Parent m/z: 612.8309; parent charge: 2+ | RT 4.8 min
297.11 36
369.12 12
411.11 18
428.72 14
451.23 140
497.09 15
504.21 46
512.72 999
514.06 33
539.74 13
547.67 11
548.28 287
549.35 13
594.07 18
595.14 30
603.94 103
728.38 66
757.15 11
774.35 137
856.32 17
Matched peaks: 512.72 is y6²⁺; 548.28 is y7²⁺; 451.23 is y1; 774.35 is b7; 603.94 is prec-H2O²⁺; 728.38 is y3; 369.12 is b4
Peptide candidates:
1. [Acetyl]-SAPAQNYK[iTRAQ8plex] [0.99]
Precursor error: +1.6 ppm; Share of listed intensity explained: 86%; Cleavages seen: 5 of 7; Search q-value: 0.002; Protein's organism: Saccharomyces cerevisiae; Observed mass: 1223.647 Da; Residues whose order the peaks leave open: P3-A4, N6-Y7

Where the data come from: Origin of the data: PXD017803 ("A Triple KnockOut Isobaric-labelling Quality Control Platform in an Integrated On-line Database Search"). Taxonomy: Saccharomyces cerevisiae. The protease here was trypsin. The fragments were produced by CID. Low-resolution MS/MS; allow 0.5 m/z on fragment masses.